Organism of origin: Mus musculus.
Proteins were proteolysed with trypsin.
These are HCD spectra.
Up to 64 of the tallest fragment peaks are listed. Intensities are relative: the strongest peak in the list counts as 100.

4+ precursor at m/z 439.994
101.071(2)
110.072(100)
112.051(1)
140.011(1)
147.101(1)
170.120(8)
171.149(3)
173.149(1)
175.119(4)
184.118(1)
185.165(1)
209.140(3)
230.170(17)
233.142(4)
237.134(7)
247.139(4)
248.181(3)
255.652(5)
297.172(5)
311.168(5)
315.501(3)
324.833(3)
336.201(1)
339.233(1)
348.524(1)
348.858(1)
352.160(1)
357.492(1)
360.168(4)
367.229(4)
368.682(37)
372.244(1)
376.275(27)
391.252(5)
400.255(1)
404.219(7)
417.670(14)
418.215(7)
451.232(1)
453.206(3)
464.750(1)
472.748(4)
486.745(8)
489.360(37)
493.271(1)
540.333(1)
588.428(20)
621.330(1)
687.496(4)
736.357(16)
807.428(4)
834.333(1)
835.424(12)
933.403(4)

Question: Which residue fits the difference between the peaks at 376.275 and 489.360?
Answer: The observed gap, 113.085, agrees with the residue mass of leucine or isoleucine (L/I), 113.084.

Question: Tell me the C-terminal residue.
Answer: Lysine, symbol K.

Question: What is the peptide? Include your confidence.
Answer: (+229.16)-HS(+79.97)GQDVHVVLK(+229.16)
ID confidence: 0.99

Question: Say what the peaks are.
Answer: immonium Q at 101.071, immonium H at 110.072, b1++ at 184.118, internal-VH-CO at 209.140, whole tag at 230.170, internal-VH at 237.134, b3-H3PO4++ at 247.139, b4-H3PO4++ at 311.168, internal-VHV at 336.201, a1 at 339.233, internal-DVH at 352.160, b7+++ at 357.492, b1 at 367.229, b5-H3PO4++ at 368.682, y1 at 376.275, b5++ at 417.670, b6-H3PO4++ at 418.215, internal-DVHV at 451.232, b7-H3PO4++ at 486.745, y2 at 489.360, b3-H3PO4 at 493.271, y3 at 588.428, b4-H3PO4 at 621.330, y4 at 687.496, b5-H3PO4 at 736.357, b5 at 834.333, b6-H3PO4 at 835.424, b6 at 933.403

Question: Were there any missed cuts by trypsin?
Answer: None present.

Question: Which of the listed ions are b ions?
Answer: b1, b5, b6 and b7.

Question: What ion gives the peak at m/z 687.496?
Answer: m/z 687.496 = y4; the last 4 residues (VVLK), charge 1+.